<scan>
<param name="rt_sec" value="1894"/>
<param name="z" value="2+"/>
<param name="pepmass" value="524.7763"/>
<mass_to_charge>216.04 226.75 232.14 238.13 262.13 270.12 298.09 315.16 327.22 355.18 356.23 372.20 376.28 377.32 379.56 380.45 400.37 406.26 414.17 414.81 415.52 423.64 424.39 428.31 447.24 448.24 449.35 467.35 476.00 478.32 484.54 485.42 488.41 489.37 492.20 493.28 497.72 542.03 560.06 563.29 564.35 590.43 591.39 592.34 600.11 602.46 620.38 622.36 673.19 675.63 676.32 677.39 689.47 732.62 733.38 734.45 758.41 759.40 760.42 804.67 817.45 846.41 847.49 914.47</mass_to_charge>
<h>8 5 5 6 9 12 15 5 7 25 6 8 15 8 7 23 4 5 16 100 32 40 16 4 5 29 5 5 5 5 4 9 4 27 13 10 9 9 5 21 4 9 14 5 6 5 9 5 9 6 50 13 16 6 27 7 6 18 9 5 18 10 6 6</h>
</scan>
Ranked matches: {"[Carbamidomethyl]-SSQSLLNSR": "less likely"}
Observed mass: 1047.538 Da
Assignments:
- y2, 262.13
- y3, 376.28
- y4, 489.37
- y5, 602.46
- y6, 689.47
- y7, 817.45
- b2, 232.14
- b4, 447.24

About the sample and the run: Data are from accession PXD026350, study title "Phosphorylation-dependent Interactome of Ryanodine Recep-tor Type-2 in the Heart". Biological source: Mus musculus. Recorded for this sample: material: heart ventricle lysate. Proteolysis was carried out with trypsin. How were the spectra acquired? On LTQ Orbitrap Discovery, using CID. Low-resolution MS/MS; allow 0.5 m/z on fragment masses.